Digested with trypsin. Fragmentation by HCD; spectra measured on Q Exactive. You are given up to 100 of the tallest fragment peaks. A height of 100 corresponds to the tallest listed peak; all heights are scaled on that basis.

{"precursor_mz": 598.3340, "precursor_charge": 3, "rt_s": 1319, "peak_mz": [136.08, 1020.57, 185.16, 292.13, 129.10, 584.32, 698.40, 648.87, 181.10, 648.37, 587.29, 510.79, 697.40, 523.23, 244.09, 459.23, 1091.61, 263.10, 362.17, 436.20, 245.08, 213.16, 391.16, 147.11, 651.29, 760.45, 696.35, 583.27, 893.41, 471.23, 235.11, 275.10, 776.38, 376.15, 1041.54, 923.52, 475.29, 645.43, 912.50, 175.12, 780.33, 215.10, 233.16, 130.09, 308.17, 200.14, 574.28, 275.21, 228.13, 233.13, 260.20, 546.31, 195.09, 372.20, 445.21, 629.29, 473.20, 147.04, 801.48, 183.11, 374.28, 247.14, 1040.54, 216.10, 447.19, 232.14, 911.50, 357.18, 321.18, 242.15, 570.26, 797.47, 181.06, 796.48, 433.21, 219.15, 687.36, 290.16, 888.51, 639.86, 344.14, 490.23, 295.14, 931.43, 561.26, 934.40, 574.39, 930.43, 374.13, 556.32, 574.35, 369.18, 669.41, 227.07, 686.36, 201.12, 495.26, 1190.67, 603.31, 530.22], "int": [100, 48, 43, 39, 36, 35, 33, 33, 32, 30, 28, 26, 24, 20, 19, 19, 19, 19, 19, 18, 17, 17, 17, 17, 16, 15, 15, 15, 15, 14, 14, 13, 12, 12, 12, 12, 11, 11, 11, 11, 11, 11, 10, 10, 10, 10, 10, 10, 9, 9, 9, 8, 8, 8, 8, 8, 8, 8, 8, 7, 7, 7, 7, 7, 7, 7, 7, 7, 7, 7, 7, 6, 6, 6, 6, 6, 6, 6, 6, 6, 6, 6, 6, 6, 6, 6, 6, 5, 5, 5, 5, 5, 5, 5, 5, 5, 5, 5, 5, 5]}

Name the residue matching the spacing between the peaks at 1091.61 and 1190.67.
Gap of 99.06 observed, consistent with residue mass 99.07 for valine (V).

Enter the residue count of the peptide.
16 residues in total.

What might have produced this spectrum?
{"VLQDFVAPYDATVVKK": "very high, 99%"}

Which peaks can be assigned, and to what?
129.10 (y1-H2O), 130.09 (y1-NH3), 136.08 (Y immonium), 147.11 (y1), 185.16 (a2), 213.16 (b2), 275.21 (y2), 357.18 (internal LQD), 362.17 (internal DFV), 374.28 (y3), 376.15 (internal PYD), 391.16 (internal QDF), 433.21 (internal DFVA), 447.19 (internal APYD), 490.23 (internal QDFV), 510.79 (y9^2), 546.31 (y10^2), 574.39 (y5), 603.31 (b5), 645.43 (y6), 760.45 (y7), 923.52 (y8), 1020.57 (y9), 1091.61 (y10), 1190.67 (y11)
Probably mixed in: HGIYLIVDEVQSGM(ox)GR [z=3] - 175.12 (y1), 195.09 (b2), 232.14 (y2), 308.17 (b3), 436.20 (y4), 471.23 (b4), 523.23 (y5), 584.32 (b5), 651.29 (y6), 697.40 (b6), 911.50 (b8), 1040.54 (b9)